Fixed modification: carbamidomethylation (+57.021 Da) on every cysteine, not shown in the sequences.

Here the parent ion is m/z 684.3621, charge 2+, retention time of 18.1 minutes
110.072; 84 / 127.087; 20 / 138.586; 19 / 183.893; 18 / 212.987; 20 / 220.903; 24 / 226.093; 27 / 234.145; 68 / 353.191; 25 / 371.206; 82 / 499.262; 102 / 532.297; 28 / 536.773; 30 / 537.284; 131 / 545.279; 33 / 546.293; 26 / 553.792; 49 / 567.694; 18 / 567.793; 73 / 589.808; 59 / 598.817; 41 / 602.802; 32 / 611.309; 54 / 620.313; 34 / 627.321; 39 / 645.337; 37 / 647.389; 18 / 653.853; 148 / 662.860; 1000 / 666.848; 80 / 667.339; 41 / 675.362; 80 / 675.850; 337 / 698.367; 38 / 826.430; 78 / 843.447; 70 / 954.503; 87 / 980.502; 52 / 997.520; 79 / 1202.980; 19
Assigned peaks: 234.145 y2, 371.206 y3, 499.262 b4, 627.321 b5, 698.367 b6, 826.430 b7, 997.520 b8, 567.793 b9(2+), 611.309 b10(2+), 353.191 y3-H2O, 980.502 b8-NH3, 602.802 b10-NH3(2+), 675.362 p-H2O(2+), 675.850 p-NH3(2+), 110.072 H immonium
Suggested sequence: NRIDQAQK(carb)HSK
Estimated confidence: 90%
Elemental formula: C55H94N22O19; Theoretical neutral mass: 1366.7066 Da; Precursor error: +2.3 ppm; Cleavages seen: 7 of 10; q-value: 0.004; Order not shown by the fragments: N1-D4

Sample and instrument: The study's record names Anolis carolinensis and Pogona vitticeps. Recorded for this sample: material: back skin. Proteins were digested with trypsin. Which instrument and fragmentation? Orbitrap Exploris 480 and HCD.